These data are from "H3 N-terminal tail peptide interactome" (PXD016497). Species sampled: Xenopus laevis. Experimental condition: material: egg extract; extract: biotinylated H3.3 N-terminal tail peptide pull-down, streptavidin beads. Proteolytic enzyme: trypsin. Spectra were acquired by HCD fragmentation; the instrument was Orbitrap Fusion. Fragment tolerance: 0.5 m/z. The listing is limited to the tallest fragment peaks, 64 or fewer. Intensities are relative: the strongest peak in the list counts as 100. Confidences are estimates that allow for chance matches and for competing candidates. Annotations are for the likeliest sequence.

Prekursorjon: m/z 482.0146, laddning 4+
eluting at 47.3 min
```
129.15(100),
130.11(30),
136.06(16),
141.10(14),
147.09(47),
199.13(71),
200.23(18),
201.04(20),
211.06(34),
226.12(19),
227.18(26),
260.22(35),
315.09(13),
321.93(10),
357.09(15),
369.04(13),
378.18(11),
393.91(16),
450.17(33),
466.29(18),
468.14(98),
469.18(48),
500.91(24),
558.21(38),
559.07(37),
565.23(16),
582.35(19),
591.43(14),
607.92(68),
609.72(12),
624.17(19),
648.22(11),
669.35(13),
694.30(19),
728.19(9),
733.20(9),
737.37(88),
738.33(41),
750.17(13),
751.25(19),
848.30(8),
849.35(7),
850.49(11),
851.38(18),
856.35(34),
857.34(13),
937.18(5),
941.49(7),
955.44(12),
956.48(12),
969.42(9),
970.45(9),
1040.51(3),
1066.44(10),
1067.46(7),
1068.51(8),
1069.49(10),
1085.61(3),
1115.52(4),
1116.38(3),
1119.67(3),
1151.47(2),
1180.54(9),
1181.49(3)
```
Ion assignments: y1 147.09, y2 260.22, y7++ 393.91, y9++ 500.91, y10 1115.52, y10++ 558.21, y11++ 607.92, b11++ 648.22, b13++ 733.20, y1-H2O 129.15, b4-H2O 468.14, b5-H2O 565.23, b6-NH3 694.30, y10 isotope 1116.38
Possible identities:
1. EEKVPQVDVDRAVAELK, probability 99%
Mods: none
Formula: C83H141N23O29
Theoretical neutral mass: 1924.0266 Da
Matched intensity: 35%
Cleavages seen: 8 of 16
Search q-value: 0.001
Neutral mass: 1924.029 Da
Order taken from the database: E1-Q6, V9-D10, A12-V13, A14-E15